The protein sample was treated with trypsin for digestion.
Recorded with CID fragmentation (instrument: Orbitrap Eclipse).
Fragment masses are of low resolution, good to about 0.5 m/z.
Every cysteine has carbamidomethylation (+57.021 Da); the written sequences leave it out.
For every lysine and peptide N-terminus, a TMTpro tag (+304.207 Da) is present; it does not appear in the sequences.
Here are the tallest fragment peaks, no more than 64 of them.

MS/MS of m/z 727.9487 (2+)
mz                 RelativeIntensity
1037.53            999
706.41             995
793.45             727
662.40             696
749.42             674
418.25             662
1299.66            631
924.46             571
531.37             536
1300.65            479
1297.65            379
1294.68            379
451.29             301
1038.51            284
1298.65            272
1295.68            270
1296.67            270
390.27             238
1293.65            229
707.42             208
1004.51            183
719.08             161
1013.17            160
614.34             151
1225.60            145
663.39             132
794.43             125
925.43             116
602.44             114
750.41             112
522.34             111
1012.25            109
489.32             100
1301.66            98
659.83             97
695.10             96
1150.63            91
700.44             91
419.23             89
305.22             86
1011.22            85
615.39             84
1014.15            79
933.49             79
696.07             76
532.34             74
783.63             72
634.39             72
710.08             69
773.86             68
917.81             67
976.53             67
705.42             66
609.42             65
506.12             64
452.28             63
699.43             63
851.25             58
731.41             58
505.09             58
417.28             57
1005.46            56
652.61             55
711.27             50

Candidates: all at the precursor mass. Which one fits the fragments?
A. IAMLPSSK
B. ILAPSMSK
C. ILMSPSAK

Option C: ILMSPSAK. Per candidate, the matched b and y ions number 6 for A, 9 for B and 13 for C.

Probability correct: 99%
Annotation: 390.27 is a1, 418.25 is b1, 419.23 is b1 M+1, 451.29 is y1, 452.28 is y1 M+1, 522.34 is y2, 531.37 is b2, 532.34 is b2 M+1, 609.42 is y3, 634.39 is a3, 662.40 is b3, 663.39 is b3 M+1, 706.41 is y4, 707.42 is y4 M+1, 719.08 is prec-H2O++, 731.41 is b4-H2O, 749.42 is b4, 750.41 is b4 M+1, 793.45 is y5, 794.43 is y5 M+1, 924.46 is y6, 925.43 is y6 M+1, 933.49 is b6, 976.53 is a7, 1004.51 is b7, 1005.46 is b7 M+1, 1037.53 is y7, 1038.51 is y7 M+1